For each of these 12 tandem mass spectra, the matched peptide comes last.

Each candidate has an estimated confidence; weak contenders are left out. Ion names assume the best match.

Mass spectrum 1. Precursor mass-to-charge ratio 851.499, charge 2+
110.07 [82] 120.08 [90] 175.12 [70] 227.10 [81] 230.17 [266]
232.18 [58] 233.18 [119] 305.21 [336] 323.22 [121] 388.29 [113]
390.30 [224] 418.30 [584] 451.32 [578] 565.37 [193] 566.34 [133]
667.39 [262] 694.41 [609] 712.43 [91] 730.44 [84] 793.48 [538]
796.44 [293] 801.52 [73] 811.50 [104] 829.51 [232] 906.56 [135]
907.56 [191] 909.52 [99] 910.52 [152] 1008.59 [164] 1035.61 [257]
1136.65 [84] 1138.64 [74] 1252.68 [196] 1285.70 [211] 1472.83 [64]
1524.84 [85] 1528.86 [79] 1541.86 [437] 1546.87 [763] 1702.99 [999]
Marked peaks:
451.32: y1
566.34: y2
667.39: y3
796.44: y4
909.52: y5
1008.59: y6
418.30: b1
565.37: b2
694.41: b3
793.48: b4
906.56: b5
1035.61: b6
1136.65: b7
390.30: a1
120.08: F immonium
305.21: tag ion
Matches:
* [TMTpro]-LFEVIETDK[TMTpro] (99%)
PTMs: a TMTpro tag on the N-terminus and a TMTpro tag on K9
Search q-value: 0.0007
Measured neutral mass: 1700.983 Da
Stretches of unproven order: none

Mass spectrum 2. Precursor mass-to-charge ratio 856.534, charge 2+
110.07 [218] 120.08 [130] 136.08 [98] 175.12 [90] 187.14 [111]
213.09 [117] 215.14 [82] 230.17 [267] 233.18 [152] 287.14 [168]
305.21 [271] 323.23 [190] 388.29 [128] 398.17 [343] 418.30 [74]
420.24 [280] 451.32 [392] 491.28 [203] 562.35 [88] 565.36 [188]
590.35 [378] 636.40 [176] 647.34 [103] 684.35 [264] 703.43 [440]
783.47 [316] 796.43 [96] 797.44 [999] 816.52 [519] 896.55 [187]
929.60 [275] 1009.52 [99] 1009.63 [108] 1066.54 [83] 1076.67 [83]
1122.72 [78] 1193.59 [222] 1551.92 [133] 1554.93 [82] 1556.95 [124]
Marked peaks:
451.32: y1
565.36: y2
636.40: y3
783.47: y4
896.55: y5
1009.63: y6
1122.72: y7
420.24: b1
491.28: b2
590.35: b3
703.43: b4
816.52: b5
929.60: b6
1076.67: b7
562.35: a3
120.08: F immonium
305.21: tag ion
Matches:
* [TMTpro]-DAVLLIFANK[TMTpro] (99%)
PTMs: a TMTpro tag on the N-terminus and a TMTpro tag on K10
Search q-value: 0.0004
Measured neutral mass: 1711.053 Da
Stretches of unproven order: none

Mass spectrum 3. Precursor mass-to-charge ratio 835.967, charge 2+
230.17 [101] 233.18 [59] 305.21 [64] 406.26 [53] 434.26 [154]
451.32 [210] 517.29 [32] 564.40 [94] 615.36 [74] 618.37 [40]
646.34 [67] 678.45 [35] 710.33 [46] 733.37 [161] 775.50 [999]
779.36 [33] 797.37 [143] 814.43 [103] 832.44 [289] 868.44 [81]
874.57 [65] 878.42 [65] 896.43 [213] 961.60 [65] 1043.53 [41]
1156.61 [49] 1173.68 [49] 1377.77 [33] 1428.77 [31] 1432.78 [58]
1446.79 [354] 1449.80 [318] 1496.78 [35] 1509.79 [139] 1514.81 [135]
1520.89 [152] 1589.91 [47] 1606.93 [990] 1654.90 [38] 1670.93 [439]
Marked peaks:
451.32: y1
564.40: y2
678.45: y3
775.50: y4
874.57: y5
961.60: y6
434.26: b1
710.33: b3
797.37: b4
896.43: b5
1173.68: y8-CH4SO
517.29: b2-CH4SO
646.34: b3-CH4SO
733.37: b4-CH4SO
779.36: b4-H2O
832.44: b5-CH4SO
878.42: b5-H2O
1043.53: b7-CH4SO
1156.61: b8-CH4SO
406.26: a1
868.44: a5
1670.93: parent
305.21: tag ion
Matches:
* [TMTpro]-EM[Oxidation]ESVPNLK[TMTpro] (99%)
PTMs: a TMTpro tag on the N-terminus, oxidation on M2 and a TMTpro tag on K9
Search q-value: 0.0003
Measured neutral mass: 1669.919 Da
Stretches of unproven order: M2-E3

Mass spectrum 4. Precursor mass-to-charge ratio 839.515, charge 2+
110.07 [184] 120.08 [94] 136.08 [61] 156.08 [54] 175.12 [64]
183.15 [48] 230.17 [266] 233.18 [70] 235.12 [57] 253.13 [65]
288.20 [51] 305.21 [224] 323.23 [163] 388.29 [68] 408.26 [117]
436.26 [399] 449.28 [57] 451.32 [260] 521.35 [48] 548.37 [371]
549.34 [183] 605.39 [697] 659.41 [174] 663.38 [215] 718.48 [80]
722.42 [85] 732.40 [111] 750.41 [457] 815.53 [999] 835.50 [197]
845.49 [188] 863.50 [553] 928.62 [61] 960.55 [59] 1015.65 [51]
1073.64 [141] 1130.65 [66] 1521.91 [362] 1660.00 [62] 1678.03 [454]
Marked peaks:
451.32: y1
548.37: y2
605.39: y3
718.48: y4
815.53: y5
928.62: y6
1015.65: y7
436.26: b1
549.34: b2
663.38: b3
750.41: b4
863.50: b5
960.55: b6
1073.64: b7
1130.65: b8
732.40: b4-H2O
845.49: b5-H2O
408.26: a1
521.35: a2
722.42: a4
835.50: a5
1678.03: parent
305.21: tag ion
Matches:
* [TMTpro]-MINSLPIGPK[TMTpro] (99%)
PTMs: a TMTpro tag on the N-terminus and a TMTpro tag on K10
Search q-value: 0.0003
Measured neutral mass: 1677.015 Da
Stretches of unproven order: none

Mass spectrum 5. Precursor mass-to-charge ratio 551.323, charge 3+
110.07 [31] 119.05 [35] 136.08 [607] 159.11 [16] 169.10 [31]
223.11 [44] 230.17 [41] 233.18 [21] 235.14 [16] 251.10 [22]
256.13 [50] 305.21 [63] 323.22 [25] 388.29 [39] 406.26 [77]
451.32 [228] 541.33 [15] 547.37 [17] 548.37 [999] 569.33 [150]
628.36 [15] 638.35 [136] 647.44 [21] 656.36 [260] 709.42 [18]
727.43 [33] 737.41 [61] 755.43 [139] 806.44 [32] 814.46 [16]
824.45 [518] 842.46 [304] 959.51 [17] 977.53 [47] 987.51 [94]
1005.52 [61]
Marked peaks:
451.32: y1
548.37: y2
647.44: y3
406.26: b1
569.33: b2
656.36: b3
755.43: b4
842.46: b5
1005.52: b6
638.35: b3-H2O
737.41: b4-H2O
824.45: b5-H2O
987.51: b6-H2O
541.33: a2
628.36: a3
727.43: a4
814.46: a5
977.53: a6
223.11: internal-YS-CO
251.10: internal-YS
136.08: Y immonium
305.21: tag ion
Matches:
* [TMTpro]-TYSVSYVPK[TMTpro] (99%)
PTMs: a TMTpro tag on the N-terminus and a TMTpro tag on K9
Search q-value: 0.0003
Measured neutral mass: 1650.947 Da
Stretches of unproven order: none

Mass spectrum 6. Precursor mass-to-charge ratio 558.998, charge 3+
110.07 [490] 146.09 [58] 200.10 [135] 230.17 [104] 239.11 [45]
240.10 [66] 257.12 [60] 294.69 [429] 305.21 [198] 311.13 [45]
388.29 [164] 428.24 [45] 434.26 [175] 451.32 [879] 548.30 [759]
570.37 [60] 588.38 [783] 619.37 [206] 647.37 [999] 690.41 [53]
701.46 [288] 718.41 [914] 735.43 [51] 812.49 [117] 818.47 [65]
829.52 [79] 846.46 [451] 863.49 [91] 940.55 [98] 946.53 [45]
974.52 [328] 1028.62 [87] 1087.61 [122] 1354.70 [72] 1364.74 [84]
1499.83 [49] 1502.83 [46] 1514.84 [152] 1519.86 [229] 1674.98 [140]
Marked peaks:
451.32: y1
588.38: y2
294.69: y2++
701.46: y3
829.52: y4
1028.62: y6
434.26: b1
548.30: b2
647.37: b3
718.41: b4
846.46: b5
974.52: b6
1087.61: b7
570.37: y2-H2O
812.49: y4-NH3
940.55: y5-NH3
619.37: a3
690.41: a4
818.47: a5
946.53: a6
1674.98: parent
200.10: internal-AQ
257.12: internal-QQ
110.07: H immonium
305.21: tag ion
Matches:
* [TMTpro]-ENVAQQLHK[TMTpro] (99%)
PTMs: a TMTpro tag on the N-terminus and a TMTpro tag on K9
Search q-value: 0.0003
Measured neutral mass: 1673.972 Da
Stretches of unproven order: none

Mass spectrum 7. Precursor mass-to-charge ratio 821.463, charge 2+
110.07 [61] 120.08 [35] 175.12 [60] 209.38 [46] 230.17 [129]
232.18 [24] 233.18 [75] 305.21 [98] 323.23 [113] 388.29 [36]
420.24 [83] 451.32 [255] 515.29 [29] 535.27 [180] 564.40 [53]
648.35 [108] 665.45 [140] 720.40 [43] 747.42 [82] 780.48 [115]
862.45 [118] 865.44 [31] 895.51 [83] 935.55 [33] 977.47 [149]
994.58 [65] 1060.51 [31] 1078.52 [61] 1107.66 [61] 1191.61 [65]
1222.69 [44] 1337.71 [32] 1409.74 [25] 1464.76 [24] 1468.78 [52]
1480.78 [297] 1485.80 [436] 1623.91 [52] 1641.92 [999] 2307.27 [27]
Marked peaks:
451.32: y1
564.40: y2
665.45: y3
780.48: y4
895.51: y5
994.58: y6
1107.66: y7
1222.69: y8
420.24: b1
535.27: b2
648.35: b3
747.42: b4
862.45: b5
977.47: b6
1078.52: b7
1191.61: b8
1060.51: b7-H2O
1641.92: parent
305.21: tag ion
Matches:
* [TMTpro]-DDIVDDTLK[TMTpro] (99%)
PTMs: a TMTpro tag on the N-terminus and a TMTpro tag on K9
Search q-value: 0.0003
Measured neutral mass: 1640.911 Da
Stretches of unproven order: none

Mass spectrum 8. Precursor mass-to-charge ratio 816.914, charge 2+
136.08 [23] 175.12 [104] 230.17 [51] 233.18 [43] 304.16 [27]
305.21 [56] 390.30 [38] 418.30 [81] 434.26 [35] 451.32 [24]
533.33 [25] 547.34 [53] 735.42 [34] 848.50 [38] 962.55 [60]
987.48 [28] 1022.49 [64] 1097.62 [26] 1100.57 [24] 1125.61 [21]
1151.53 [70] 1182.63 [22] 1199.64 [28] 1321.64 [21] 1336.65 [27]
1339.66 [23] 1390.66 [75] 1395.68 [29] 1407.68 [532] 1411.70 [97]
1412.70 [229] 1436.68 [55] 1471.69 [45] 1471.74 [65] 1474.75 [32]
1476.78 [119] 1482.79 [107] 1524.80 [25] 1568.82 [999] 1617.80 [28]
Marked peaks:
175.12: y1
304.16: y2
418.30: b1
547.34: b2
735.42: b4
848.50: b5
962.55: b6
1125.61: b7
1182.63: b8
1022.49: y9-CH4SO
1151.53: y10-CH4SO
390.30: a1
1097.62: a7
136.08: Y immonium
305.21: tag ion
Matches:
* [TMTpro]-LESTLNYGM[Oxidation]ER (90%)
PTMs: a TMTpro tag on the N-terminus and oxidation on M9
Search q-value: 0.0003
Measured neutral mass: 1631.813 Da
Stretches of unproven order: S3-T4

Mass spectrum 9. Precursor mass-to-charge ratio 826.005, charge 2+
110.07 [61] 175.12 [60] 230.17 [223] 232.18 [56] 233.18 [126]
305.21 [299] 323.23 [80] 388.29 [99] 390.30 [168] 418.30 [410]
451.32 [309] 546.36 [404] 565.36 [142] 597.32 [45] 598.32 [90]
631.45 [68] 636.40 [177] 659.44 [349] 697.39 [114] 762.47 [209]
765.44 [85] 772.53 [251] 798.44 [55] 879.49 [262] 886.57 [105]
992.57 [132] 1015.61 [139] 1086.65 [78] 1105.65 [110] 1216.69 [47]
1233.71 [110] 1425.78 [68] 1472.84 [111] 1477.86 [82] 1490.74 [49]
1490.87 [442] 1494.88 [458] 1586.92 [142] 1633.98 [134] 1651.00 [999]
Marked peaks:
451.32: y1
565.36: y2
636.40: y3
765.44: y4
879.49: y5
992.57: y6
1105.65: y7
1233.71: y8
418.30: b1
546.36: b2
659.44: b3
772.53: b4
886.57: b5
1015.61: b6
1086.65: b7
1216.69: y8-NH3
390.30: a1
631.45: a3
1651.00: parent
305.21: tag ion
Matches:
* [TMTpro]-IQLINEANK[TMTpro] (99%)
PTMs: a TMTpro tag on the N-terminus and a TMTpro tag on K9
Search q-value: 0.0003
Measured neutral mass: 1649.995 Da
Stretches of unproven order: none

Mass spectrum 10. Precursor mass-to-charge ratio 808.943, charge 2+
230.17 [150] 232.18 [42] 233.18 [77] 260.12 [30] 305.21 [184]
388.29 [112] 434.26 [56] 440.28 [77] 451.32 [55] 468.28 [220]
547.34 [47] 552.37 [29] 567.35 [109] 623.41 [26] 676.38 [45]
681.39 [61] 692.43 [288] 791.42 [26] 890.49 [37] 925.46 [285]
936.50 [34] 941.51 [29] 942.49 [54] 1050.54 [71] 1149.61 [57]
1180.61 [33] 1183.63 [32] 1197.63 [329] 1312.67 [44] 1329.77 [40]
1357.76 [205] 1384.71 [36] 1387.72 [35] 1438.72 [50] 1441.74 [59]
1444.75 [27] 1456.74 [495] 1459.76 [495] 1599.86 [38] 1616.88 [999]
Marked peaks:
451.32: y1
552.37: y2
623.41: y3
941.51: y6
1183.63: y8
434.26: b1
547.34: b2
676.38: b3
1616.88: parent
305.21: tag ion
Matches:
* [TMTpro]-ELEC[Carbamidomethyl]GTATK[TMTpro] (90%)
PTMs: a TMTpro tag on the N-terminus, carbamidomethylation on C4 and a TMTpro tag on K9
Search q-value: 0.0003
Measured neutral mass: 1615.871 Da
Stretches of unproven order: C4-T6

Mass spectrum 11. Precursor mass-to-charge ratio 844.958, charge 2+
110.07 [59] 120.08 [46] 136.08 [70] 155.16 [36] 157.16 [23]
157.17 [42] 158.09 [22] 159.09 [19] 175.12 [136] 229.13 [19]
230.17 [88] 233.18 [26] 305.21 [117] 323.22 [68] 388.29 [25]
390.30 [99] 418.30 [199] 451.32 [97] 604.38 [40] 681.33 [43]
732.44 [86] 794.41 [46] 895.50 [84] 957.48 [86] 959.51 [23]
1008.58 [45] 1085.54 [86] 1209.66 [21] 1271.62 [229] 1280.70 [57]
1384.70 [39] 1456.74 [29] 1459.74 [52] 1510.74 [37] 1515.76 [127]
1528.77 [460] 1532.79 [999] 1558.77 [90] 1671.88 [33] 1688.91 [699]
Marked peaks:
175.12: y1
681.33: y6
794.41: y7
957.48: y8
1085.54: y9
1271.62: y10
418.30: b1
604.38: b2
732.44: b3
895.50: b4
1008.58: b5
1209.66: b7
1280.70: b8
158.09: y1-NH3
229.13: y2-NH3
390.30: a1
1688.91: parent
136.08: Y immonium
159.09: W immonium
305.21: tag ion
Matches:
* [TMTpro]-LWQYLSNAYAR (99%)
PTMs: a TMTpro tag on the N-terminus
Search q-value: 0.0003
Measured neutral mass: 1687.901 Da
Stretches of unproven order: S6-N7, Y9-A10

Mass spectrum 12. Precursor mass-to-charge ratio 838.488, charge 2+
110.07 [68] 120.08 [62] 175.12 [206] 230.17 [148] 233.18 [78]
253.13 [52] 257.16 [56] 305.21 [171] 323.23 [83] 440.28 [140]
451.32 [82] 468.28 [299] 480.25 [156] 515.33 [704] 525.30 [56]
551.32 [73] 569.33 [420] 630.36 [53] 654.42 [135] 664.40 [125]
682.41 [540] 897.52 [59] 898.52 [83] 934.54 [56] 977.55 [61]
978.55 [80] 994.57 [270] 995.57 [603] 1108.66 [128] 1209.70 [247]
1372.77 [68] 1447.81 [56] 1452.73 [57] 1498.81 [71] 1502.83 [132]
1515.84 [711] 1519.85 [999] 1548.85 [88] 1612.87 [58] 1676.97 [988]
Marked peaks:
175.12: y1
515.33: y5
630.36: y6
897.52: y9
994.57: y10
468.28: b1
569.33: b2
682.41: b3
257.16: y2-NH3
551.32: b2-H2O
664.40: b3-H2O
440.28: a1
654.42: a3
480.25: internal-PPGID
305.21: tag ion
Matches:
* [TMTpro]-YTLPPGIDAAVVR (99%)
PTMs: a TMTpro tag on the N-terminus
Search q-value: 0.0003
Measured neutral mass: 1674.961 Da
Stretches of unproven order: P5-I7, A9-V12

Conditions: Sample: Python bivittatus. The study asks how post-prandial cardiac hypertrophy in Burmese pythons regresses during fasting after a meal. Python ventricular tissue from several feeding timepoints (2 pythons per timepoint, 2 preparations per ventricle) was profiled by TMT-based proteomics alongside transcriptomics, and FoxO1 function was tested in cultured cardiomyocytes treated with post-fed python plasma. The protein sample was treated with trypsin for digestion. Instrument for these spectra: Q Exactive HF-X. Processing: isotope clusters collapsed and converted to charge 1; other peaks left as measured.